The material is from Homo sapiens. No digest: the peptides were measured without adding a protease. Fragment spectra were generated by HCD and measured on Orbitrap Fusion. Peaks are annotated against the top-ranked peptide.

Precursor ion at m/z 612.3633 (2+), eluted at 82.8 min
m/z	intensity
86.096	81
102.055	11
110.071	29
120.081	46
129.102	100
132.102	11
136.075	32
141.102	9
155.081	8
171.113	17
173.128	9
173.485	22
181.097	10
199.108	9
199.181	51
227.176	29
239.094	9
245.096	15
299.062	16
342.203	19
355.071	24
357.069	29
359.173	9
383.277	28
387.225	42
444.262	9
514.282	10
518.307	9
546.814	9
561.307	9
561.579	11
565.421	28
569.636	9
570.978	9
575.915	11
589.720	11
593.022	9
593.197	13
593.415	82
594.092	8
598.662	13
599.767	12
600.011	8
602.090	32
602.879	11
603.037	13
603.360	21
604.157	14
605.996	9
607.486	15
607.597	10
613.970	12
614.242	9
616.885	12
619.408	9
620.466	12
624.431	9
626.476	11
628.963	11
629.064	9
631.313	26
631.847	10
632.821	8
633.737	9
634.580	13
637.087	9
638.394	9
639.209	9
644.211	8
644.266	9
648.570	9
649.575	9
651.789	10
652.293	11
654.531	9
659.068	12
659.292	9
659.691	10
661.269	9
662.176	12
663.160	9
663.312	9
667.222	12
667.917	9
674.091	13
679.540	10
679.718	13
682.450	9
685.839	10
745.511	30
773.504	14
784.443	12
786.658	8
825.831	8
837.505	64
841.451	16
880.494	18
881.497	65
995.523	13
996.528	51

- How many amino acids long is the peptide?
  Length: 11 residues.

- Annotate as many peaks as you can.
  [(132.102, "y1"), (387.225, "y4"), (631.313, "y6"), (841.451, "y8"), (383.277, "b3"), (593.415, "b5"), (837.505, "b7"), (518.307, "b9++"), (546.814, "b10++"), (171.113, "y2-H2O"), (773.504, "b7-CH4SO"), (565.421, "a5"), (603.360, "p-H2O++"), (86.096, "immonium L/I")]

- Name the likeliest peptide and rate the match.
    RLLPLPM[Oxidation]PTGL	fairly high, 95%

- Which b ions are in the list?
  b3, b5, b7, b9 and b10.